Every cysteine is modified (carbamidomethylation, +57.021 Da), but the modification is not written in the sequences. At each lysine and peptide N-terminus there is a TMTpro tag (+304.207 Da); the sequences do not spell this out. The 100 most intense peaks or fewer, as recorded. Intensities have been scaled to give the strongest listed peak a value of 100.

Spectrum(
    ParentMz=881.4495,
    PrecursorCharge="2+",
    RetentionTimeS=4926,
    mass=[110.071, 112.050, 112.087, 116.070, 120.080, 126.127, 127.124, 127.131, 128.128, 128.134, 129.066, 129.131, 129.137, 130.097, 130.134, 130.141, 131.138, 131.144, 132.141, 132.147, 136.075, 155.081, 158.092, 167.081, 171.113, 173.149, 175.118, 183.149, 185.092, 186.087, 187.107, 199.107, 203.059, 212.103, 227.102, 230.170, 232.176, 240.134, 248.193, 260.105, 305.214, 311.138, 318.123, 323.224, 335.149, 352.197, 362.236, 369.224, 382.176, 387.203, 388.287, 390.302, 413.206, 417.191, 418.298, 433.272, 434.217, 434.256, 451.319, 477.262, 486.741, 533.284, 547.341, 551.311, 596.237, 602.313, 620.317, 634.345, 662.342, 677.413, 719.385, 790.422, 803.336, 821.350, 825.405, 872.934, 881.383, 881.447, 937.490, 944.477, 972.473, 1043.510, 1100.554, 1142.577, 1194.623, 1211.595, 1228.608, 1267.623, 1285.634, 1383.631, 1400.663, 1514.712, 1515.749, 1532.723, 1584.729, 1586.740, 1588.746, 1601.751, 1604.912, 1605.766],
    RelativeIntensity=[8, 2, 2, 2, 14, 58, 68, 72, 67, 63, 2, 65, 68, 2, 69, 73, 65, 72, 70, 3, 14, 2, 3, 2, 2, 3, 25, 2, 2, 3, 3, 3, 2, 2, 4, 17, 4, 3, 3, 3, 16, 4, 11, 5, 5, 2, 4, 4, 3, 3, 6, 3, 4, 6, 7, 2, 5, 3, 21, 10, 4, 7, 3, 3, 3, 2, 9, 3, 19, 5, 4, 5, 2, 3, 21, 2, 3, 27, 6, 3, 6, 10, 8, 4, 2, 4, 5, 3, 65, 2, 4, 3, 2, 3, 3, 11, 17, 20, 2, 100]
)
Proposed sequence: GDGQYFAVSVVCR
Posterior probability: 99%
Formula: C71[13C]7H121N19[15N]2O23S; Calculated monoisotopic mass: 1760.8840 Da; Matched intensity: 79%; Cleavages seen: 12 of 12; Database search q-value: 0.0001; Organism: Mus musculus; Neutral mass: 1760.884 Da; Order taken from the database: none
Annotation: y1 = 175.12; y2 = 335.15; y3 = 434.22; y4 = 533.28; y5 = 620.32; y6 = 719.39; y7 = 790.42; y8 = 937.49; y9 = 1100.55; y10 = 1228.61; y11 = 1285.63; y12 = 1400.66; b1 = 362.24; b2 = 477.26; b4 = 662.34; b5 = 825.41; b6 = 972.47; b7 = 1043.51; b8 = 1142.58; y1-17 = 158.09; y2-17 = 318.12; y3-17 = 417.19; y5-18 = 602.31; y7-17^2+ = 387.20; y11-18 = 1267.62; y12-17 = 1383.63; b9-18 = 1211.60; a4 = 634.35; a6 = 944.48; prec-17^2+ = 872.93; prec^2+ = 881.45; internal AV = 171.11; internal GQ = 186.09; internal VS = 187.11; internal VC = 260.11; internal YF = 311.14; internal YFA = 382.18; imm R-17 = 112.09; imm F = 120.08; imm Y = 136.08; tag ion = 305.21; reporter ion = 126.13; reporter ion = 127.12; reporter ion = 127.13; reporter ion = 128.13; reporter ion = 128.13; reporter ion = 129.13; reporter ion = 129.14; reporter ion = 130.13; reporter ion = 130.14; reporter ion = 131.14; reporter ion = 131.14; reporter ion = 132.14; reporter ion = 132.15

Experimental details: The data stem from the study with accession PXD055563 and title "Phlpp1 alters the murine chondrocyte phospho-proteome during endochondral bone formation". This sample is of Mus musculus origin. Protease for the digest: trypsin. The instrument was Orbitrap Fusion Lumos.